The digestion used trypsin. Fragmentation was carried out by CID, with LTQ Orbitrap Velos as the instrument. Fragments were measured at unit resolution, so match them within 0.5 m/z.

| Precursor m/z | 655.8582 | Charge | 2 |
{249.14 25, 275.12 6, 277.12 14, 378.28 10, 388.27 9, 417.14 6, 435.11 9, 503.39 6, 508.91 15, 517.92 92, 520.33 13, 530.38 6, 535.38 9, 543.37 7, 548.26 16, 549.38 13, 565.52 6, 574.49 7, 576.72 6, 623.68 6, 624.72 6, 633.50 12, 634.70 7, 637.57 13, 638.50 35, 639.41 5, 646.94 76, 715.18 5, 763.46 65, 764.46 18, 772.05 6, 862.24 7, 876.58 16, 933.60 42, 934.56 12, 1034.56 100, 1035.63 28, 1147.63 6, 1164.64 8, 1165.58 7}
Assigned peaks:
249.14 → a2
275.12 → y2
277.12 → b2
378.28 → b3
388.27 → y3
417.14 → b4-H2O
435.11 → b4
508.91 → y9-H2O^2
517.92 → y9^2
520.33 → a5
530.38 → b5-H2O
535.38 → y4
548.26 → b5
565.52 → y10-H2O^2
574.49 → y10^2
646.94 → p-H2O^2
763.46 → y6
764.46 → y6 isotope
876.58 → y7
933.60 → y8
934.56 → y8 isotope
1034.56 → y9
1035.63 → y9 isotope
1164.64 → b10
1165.58 → b10 isotope
Putative peptide: YITGINNFIQK (99%)
Mods: none | Molecular formula: C61H95N15O17 | Matched intensity: 82% | Precursor neutral mass: 1309.702 Da